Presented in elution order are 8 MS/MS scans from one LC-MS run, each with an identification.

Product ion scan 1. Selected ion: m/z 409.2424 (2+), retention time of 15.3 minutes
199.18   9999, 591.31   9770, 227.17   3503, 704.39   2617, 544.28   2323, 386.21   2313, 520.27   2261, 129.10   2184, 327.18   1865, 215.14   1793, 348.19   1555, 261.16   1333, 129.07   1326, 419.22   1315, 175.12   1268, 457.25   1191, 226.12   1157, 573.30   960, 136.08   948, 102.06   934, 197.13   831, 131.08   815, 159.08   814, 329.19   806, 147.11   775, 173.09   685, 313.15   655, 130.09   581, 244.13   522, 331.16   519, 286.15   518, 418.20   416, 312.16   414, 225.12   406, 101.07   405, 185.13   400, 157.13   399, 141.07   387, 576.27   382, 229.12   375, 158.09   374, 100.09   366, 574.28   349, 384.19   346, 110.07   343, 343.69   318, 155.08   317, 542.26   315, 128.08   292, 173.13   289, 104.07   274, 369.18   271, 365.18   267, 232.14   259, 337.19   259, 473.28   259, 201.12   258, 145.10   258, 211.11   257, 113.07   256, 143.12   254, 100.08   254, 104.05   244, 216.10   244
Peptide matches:
* LLATASNK (prob. 99%)
PTMs: none
Bond coverage: 7 of 7
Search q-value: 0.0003
Taxon: Marchantia polymorpha
Peak assignments: 129.10 [y1-H2O], 130.09 [y1-NH3], 131.08 [internal AS-CO], 141.07 [internal AS-H2O], 145.10 [internal AT-CO], 147.11 [y1], 155.08 [internal AT-H2O], 157.13 [internal LA-CO], 159.08 [internal AS], 173.09 [internal AT], 185.13 [internal LA], 199.18 [a2], 227.17 [b2], 244.13 [y2-NH3], 261.16 [y2], 331.16 [y3-NH3], 343.69 [y7-H2O^2], 348.19 [y3], 419.22 [y4], 520.27 [y5], 573.30 [y6-H2O], 574.28 [y6-NH3], 591.31 [y6], 704.39 [y7]

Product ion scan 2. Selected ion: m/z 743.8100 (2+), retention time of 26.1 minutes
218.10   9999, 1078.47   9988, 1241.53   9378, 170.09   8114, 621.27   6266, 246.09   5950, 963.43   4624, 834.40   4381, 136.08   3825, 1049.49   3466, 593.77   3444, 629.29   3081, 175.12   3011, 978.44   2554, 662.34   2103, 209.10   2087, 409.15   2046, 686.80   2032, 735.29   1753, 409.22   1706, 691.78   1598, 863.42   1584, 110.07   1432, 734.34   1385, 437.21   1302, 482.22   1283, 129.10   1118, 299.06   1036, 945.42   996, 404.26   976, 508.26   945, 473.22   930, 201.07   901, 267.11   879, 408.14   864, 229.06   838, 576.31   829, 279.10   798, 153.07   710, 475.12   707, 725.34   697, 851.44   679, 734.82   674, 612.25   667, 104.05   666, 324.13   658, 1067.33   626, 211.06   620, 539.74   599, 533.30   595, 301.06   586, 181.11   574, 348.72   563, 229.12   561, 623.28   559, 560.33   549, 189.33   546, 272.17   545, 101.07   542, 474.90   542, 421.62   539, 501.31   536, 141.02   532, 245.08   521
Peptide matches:
* NMYDEGDEETKR (prob. 99%)
PTMs: none
Bond coverage: 9 of 11
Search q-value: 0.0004
Peak assignments: 104.05 [Imm-M], 136.08 [Imm-Y], 175.12 [y1], 218.10 [a2], 229.06 [b2-NH3], 245.08 [internal DE], 246.09 [b2], 279.10 [internal YD], 404.26 [y3], 408.14 [internal YDE], 409.15 [b3], 473.22 [y8-H2O^2], 482.22 [y8^2], 533.30 [y4], 539.74 [y9^2], 621.27 [y10^2], 662.34 [y5], 686.80 [y11^2], 735.29 [precursor-NH3^2], 834.40 [y7], 945.42 [y8-H2O], 963.43 [y8], 1078.47 [y9], 1241.53 [y10]

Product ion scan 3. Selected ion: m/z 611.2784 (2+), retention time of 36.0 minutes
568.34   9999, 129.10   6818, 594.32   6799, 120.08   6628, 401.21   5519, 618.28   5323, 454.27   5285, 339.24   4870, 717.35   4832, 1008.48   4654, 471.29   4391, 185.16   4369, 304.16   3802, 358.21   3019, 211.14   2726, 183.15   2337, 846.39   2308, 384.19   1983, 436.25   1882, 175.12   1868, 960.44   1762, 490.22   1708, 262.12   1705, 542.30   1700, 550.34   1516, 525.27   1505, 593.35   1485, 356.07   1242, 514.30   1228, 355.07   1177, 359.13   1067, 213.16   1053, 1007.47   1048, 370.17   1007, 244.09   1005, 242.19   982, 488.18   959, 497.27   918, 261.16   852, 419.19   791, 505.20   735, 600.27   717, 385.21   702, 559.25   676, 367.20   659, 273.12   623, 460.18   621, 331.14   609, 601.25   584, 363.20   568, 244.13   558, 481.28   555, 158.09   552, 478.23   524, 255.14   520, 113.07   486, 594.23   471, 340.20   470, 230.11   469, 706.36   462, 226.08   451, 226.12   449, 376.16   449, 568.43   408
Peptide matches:
* GGFNEVQADER (prob. 99%)
PTMs: none
Bond coverage: 8 of 10
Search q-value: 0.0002
Peak assignments: 120.08 [Imm-F], 158.09 [y1-NH3], 175.12 [y1], 262.12 [b3], 304.16 [y2], 359.13 [b4-NH3], 376.16 [b4], 419.19 [y3], 488.18 [b5-NH3], 490.22 [y4], 505.20 [b5], 600.27 [y5-H2O], 601.25 [y5-NH3], 618.28 [y5], 717.35 [y6], 846.39 [y7], 960.44 [y8]

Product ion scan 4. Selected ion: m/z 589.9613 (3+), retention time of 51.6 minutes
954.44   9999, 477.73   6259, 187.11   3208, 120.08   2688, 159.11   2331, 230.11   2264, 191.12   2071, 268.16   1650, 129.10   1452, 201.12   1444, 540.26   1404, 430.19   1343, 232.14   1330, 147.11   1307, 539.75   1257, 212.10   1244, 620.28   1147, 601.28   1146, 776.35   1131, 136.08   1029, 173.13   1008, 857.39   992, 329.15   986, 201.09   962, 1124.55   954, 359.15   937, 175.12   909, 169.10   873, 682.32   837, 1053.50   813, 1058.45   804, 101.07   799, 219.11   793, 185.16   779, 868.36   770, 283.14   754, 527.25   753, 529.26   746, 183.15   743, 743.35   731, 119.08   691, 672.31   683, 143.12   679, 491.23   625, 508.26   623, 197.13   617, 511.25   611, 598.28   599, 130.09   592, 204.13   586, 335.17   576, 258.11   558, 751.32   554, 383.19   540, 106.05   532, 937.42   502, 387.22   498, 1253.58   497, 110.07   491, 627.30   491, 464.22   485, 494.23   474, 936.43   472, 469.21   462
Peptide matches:
* VSVTQEAVPNAAHEMGK (prob. 99%)
PTMs: none
Bond coverage: 14 of 16
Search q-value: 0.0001
Taxon: Marchantia polymorpha
Peak assignments: 101.07 [Imm-Q], 110.07 [Imm-H], 129.10 [y1-H2O], 130.09 [y1-NH3], 147.11 [y1], 159.11 [a2], 169.10 [b2-H2O], 173.13 [internal VT-CO], 187.11 [b2], 197.13 [internal VP], 201.09 [internal EA], 201.12 [internal VT], 204.13 [y2], 212.10 [internal PN], 230.11 [internal TQ], 258.11 [internal QE], 268.16 [b3-H2O], 283.14 [internal PNA], 335.17 [y3], 359.15 [internal TQE], 387.22 [b4], 430.19 [internal TQEA], 464.22 [y4], 469.21 [y9-NH3^2], 477.73 [y9^2], 491.23 [internal PNAAH], 527.25 [y10^2], 601.28 [y5], 627.30 [y12^2], 672.31 [y6], 682.32 [y13-H2O^2], 743.35 [y7], 857.39 [y8], 936.43 [y9-H2O], 937.42 [y9-NH3], 954.44 [y9], 1053.50 [y10], 1124.55 [y11], 1253.58 [y12]

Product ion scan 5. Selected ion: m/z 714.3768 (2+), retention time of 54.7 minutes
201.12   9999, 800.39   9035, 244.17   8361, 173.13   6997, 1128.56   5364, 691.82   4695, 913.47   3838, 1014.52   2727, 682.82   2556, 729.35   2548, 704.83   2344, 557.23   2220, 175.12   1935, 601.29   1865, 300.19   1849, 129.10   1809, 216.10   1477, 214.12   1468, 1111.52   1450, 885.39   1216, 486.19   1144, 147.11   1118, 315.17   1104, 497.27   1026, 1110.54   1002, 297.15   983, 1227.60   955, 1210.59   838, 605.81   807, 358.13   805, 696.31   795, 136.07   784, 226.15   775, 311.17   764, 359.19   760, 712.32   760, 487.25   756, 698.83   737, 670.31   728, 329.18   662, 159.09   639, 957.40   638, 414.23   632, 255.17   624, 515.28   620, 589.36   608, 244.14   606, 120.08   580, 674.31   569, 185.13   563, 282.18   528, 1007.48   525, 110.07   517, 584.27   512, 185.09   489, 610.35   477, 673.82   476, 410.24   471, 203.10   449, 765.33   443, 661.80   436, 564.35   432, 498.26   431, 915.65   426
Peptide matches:
* SLVNTLAQNQDPK (prob. 99%)
PTMs: none
Bond coverage: 11 of 12
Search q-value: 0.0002
Taxon: Marchantia polymorpha
Peak assignments: 129.10 [y1-H2O], 147.11 [y1], 173.13 [a2], 185.13 [internal LA], 201.12 [b2], 214.12 [internal VN], 216.10 [internal NT], 226.15 [y2-H2O], 244.17 [y2], 282.18 [b3-H2O], 297.15 [internal VNT-H2O], 300.19 [b3], 311.17 [internal NTL-H2O], 315.17 [internal VNT], 329.18 [internal NTL], 358.13 [internal NQD], 359.19 [y3], 414.23 [b4], 486.19 [internal QNQD], 487.25 [y4], 497.27 [b5-H2O], 498.26 [b5-NH3], 515.28 [b5], 584.27 [y5-NH3], 601.29 [y5], 605.81 [y11-NH3^2], 610.35 [b6-H2O], 712.32 [y6-NH3], 729.35 [y6], 800.39 [y7], 913.47 [y8], 1014.52 [y9], 1128.56 [y10]

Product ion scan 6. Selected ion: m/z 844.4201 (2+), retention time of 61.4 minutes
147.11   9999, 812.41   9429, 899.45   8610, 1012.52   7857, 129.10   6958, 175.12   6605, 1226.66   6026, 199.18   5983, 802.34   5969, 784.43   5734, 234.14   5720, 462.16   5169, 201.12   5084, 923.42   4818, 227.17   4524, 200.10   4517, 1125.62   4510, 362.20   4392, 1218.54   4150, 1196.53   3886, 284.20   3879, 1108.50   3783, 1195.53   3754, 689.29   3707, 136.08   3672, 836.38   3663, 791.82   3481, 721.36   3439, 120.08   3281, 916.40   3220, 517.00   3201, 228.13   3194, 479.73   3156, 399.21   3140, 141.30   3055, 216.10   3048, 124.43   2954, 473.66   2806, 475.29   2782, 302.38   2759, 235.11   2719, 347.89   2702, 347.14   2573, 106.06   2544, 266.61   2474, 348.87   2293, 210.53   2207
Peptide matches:
* AGAM(+15.99)DTLLDTAHLQSK (prob. 99%)
PTMs: oxidation on M4
Bond coverage: 11 of 15
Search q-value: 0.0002
Taxon: Marchantia polymorpha
Peak assignments: 129.10 [y1-H2O], 147.11 [y1], 200.10 [b3], 234.14 [y2], 347.14 [b4], 362.20 [y3], 462.16 [b5], 475.29 [y4], 784.43 [y7], 812.41 [precursor-CH4SO^2], 899.45 [y8], 1012.52 [y9], 1125.62 [y10], 1195.53 [b12-H2O], 1196.53 [b12-H2O isotope], 1226.66 [y11]

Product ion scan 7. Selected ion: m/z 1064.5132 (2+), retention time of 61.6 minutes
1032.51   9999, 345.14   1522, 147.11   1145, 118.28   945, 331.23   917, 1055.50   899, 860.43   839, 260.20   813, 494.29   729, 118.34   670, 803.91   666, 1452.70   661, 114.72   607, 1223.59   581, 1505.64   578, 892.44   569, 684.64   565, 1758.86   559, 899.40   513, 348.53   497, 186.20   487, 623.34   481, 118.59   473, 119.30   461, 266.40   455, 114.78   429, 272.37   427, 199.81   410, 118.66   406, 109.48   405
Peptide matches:
* TNEIM(+15.99)ATQISERDEYALK (prob. 90%)
PTMs: oxidation on M5
Bond coverage: 6 of 17
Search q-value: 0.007
Taxon: Marchantia polymorpha
Peak assignments: 147.11 [y1], 260.20 [y2], 331.23 [y3], 345.14 [b3], 494.29 [y4], 623.34 [y5], 892.44 [y15^2], 899.40 [b15^2], 1032.51 [precursor-CH4SO^2], 1055.50 [precursor-H2O^2]

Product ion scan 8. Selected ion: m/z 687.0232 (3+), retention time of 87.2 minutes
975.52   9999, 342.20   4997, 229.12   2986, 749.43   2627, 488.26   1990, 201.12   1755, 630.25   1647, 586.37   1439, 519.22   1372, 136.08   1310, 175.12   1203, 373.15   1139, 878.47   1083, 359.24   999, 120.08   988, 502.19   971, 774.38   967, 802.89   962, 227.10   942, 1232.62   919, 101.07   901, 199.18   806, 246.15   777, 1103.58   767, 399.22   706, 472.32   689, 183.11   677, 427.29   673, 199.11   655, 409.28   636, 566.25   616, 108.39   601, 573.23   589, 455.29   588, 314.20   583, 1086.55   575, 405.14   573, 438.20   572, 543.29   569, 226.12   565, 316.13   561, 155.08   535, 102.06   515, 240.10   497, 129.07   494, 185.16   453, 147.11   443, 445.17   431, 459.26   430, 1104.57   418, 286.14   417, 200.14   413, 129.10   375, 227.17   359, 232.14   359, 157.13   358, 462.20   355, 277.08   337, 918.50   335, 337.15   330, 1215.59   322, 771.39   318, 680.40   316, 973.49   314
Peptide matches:
* LDLIGPAM(+15.99)EQPEYNLLAR (prob. 99%)
PTMs: oxidation on M8
Bond coverage: 16 of 17
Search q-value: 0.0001
Taxon: Marchantia polymorpha
Peak assignments: 101.07 [Imm-Q], 102.06 [Imm-E], 136.08 [Imm-Y], 155.08 [internal GP], 175.12 [y1], 199.11 [internal PE-CO], 199.18 [internal LI-CO], 201.12 [a2], 226.12 [internal QP], 227.10 [internal PE], 227.17 [internal LI], 229.12 [b2], 246.15 [y2], 277.08 [internal M(+15.99)E], 314.20 [a3], 316.13 [internal PAM(+15.99)], 342.20 [b3], 359.24 [y3], 373.15 [internal GPAM(+15.99)], 399.22 [internal DLIG], 405.14 [internal M(+15.99)EQ], 427.29 [a4], 445.17 [internal PAM(+15.99)E], 455.29 [b4], 472.32 [y4], 488.26 [y8^2], 502.19 [internal M(+15.99)EQP], 543.29 [y9-H2O^2], 573.23 [internal PAM(+15.99)EQ], 586.37 [y5], 680.40 [b7], 749.43 [y6], 774.38 [y13^2], 802.89 [y14^2], 878.47 [y7], 973.49 [y17^2], 975.52 [y8], 1086.55 [y9-NH3], 1103.58 [y9], 1215.59 [y10-NH3], 1232.62 [y10]

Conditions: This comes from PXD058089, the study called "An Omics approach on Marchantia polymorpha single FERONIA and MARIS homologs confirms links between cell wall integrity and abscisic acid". The sample comes from Marchantia polymorpha. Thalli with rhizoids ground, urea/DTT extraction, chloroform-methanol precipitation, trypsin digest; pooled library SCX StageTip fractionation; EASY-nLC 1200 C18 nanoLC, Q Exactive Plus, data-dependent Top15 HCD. Conditions of this sample: run type: fraction series; material: thallus with rhizoids; pooled conditions: Tak-1, Tak-2, Mpfer-1, Mpmri-1; extract: strong cation exchange fractionation; fraction: SCX fraction 6. Proteolysis: trypsin. MS/MS on Q Exactive Plus, fragmentation by HCD.